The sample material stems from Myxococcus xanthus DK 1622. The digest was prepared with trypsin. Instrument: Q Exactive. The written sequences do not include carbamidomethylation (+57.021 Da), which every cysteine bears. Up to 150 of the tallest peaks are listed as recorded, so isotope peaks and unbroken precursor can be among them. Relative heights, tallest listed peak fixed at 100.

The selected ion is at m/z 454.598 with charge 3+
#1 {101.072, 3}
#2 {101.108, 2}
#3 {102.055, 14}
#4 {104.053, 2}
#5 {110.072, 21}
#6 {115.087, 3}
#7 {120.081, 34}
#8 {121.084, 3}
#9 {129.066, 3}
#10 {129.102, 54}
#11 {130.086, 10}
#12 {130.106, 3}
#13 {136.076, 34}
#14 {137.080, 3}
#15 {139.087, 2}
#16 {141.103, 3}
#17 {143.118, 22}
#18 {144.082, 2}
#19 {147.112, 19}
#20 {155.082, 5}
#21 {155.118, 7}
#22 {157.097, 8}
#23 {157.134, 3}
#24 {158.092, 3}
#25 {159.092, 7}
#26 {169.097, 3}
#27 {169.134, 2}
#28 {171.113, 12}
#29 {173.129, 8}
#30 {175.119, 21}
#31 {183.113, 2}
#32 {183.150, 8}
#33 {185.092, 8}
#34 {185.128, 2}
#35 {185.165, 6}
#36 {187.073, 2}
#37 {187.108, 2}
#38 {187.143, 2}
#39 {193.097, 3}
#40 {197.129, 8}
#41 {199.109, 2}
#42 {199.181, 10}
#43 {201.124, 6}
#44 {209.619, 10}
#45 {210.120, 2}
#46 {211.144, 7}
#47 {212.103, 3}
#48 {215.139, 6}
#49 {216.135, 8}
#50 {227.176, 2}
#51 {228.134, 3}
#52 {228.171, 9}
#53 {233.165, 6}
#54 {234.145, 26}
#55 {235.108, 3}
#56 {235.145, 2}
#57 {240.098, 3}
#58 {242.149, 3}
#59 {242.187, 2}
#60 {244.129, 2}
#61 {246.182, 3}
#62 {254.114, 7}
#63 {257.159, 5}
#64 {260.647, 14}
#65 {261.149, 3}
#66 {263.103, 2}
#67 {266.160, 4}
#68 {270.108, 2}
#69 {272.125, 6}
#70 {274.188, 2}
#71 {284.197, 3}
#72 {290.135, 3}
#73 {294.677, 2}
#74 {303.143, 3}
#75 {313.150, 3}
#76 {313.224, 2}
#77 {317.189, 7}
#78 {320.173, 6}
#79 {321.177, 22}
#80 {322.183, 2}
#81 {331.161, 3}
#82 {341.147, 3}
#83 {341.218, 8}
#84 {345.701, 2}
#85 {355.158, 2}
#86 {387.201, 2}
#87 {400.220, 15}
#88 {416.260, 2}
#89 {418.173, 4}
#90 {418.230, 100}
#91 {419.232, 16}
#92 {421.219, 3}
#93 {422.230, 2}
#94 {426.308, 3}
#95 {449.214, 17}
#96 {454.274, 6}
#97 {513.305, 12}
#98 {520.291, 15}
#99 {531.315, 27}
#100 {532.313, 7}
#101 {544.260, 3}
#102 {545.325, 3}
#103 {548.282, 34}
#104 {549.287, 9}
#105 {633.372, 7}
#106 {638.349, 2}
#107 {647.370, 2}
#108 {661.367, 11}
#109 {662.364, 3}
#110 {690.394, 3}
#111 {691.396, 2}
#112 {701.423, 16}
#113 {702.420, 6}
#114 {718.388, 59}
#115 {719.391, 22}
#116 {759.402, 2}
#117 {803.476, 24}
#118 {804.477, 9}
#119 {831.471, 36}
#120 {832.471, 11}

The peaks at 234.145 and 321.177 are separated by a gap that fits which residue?
It works out to 87.032, which fits serine (S) (residue mass 87.032).

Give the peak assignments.
mz,ion
147.112,y1 +K
234.145,y2 +S
321.177,y3 +S
418.230,y4 +P
209.619,y4²⁺
531.315,y5 +L
266.160,y5²⁺
701.423,y7 +GI
320.173,b2 +YR
449.214,b3 +E
548.282,b4 +V
661.367,b5 +L
718.388,b6 +G
831.471,b7 +I
129.102,y1-H2O
130.086,y1-NH3
216.135,y2-H2O
400.220,y4-H2O
513.305,y5-H2O
257.159,y5-H2O²⁺
303.143,b2-NH3
421.219,a3
520.291,a4
633.372,a5
690.394,a6
803.476,a7
143.118,internal LG-CO
157.097,internal PS-CO
171.113,internal LG
183.150,internal LP-CO
185.092,internal PS
199.181,internal IL-CO
211.144,internal LP
227.176,internal IL
254.114,internal PSS-H2O
272.125,internal PSS
284.197,internal LGI
101.108,immonium K
102.055,immonium E
136.076,immonium Y
130.106,y1-H2O isotope
137.080,immonium Y isotope
210.120,y4²⁺ isotope
235.145,y2 isotope
322.183,y3 isotope
419.232,y4 isotope
549.287,b4 isotope
691.396,a6 isotope
702.420,y7 isotope
719.391,b6 isotope
804.477,a7 isotope
832.471,b7 isotope

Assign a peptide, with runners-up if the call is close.
YREVLGILPSSK
Match confidence: 0.99

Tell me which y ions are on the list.
y1, y2, y3, y4, y5 and y7.

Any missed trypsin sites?
1, after R2.

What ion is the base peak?
Peak m/z 418.230 -> y4: the last 4 residues (PSSK), charge 1+.